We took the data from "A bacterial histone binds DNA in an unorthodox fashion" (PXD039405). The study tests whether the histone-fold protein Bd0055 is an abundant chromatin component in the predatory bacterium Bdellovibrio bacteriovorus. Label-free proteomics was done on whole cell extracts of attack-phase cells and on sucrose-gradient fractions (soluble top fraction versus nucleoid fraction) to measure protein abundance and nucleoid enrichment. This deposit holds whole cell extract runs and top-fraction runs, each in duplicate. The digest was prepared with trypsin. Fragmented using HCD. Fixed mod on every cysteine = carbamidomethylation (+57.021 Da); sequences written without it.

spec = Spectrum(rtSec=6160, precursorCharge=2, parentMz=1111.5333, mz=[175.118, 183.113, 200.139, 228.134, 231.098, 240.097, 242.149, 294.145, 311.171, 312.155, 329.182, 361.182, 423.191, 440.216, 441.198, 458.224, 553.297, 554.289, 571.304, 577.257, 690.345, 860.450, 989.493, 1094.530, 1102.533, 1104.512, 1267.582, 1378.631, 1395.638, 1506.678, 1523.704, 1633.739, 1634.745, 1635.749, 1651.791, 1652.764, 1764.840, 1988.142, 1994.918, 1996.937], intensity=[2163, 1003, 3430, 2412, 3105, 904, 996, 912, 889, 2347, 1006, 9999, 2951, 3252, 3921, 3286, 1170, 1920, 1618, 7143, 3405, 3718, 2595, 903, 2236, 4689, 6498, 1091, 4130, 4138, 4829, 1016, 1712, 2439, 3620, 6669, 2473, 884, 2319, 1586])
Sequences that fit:
  QVTEIQQQYDEGLITDGER (very strong)
Chemical formula: C93H148N26O37 | Intensity explained: 83% | Bonds covered: 14 of 18 | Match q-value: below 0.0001 | Protein match: DNA-directed RNA polymerase subunit beta' (rpoC, Q6MJ10) | Location: 647-665 | Organism: Bdellovibrio bacteriovorus
Annotation: y_1 (175.118); y_3 (361.182); y_5 (577.257); y_6 (690.345); y_8 (860.450); y_9 (989.493); y_10 (1104.512); y_11 (1267.582); y_12 (1395.638); y_13 (1523.704); y_15 (1764.840); y_17 (1994.918); b_2 (228.134); b_3 (329.182); b_4 (458.224); b_5 (571.304); y_12-NH3 (1378.631); y_13-NH3 (1506.678); y_14-H2O (1633.739); y_14-NH3 (1634.745); b_3-H2O (311.171); b_3-NH3 (312.155); b_4-H2O (440.216); b_4-NH3 (441.198); b_5-H2O (553.297); b_5-NH3 (554.289); a_2 (200.139); precursor-H2O++ (1102.533); int TE (231.098); int IQ (242.149); y_14-NH3 13C (1635.749)